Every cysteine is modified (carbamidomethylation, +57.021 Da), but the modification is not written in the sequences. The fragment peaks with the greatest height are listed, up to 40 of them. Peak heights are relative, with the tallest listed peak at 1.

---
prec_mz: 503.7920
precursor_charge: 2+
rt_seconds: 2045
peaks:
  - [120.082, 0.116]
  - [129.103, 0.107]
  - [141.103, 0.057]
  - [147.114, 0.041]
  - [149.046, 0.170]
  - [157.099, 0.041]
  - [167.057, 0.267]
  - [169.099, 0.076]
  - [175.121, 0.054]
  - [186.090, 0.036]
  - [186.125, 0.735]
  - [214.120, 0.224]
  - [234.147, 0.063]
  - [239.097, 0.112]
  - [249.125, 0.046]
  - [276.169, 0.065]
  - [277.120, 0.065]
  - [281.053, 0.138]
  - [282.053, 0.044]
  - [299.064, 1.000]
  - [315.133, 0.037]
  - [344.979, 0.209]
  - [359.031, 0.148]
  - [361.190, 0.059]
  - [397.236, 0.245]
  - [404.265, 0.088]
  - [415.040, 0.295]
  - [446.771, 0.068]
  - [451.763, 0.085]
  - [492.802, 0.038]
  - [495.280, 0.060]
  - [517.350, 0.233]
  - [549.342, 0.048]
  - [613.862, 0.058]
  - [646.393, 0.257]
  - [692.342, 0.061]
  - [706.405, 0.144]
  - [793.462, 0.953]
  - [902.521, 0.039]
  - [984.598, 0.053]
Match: NVFELKTR - high
Calculated mass: 1005.5607 Da
Intensity explained: 49%
Order not shown by the fragments: none
Marked peaks: y(1) at 175.121, y(2) at 276.169, y(3) at 404.265, y(4) at 517.350, y(5) at 646.393, y(6) at 793.462, y(6) 2+ at 397.236, y(7) 2+ at 446.771, b(2) at 214.120, b(3) at 361.190, a(2) at 186.125, p-NH3 2+ at 495.280, int. FE-CO at 249.125, int. FE at 277.120, imm(F) at 120.082

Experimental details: Sampled organism(s): Homo sapiens. The enzyme used for digestion was trypsin. Precursor fragmentation: HCD.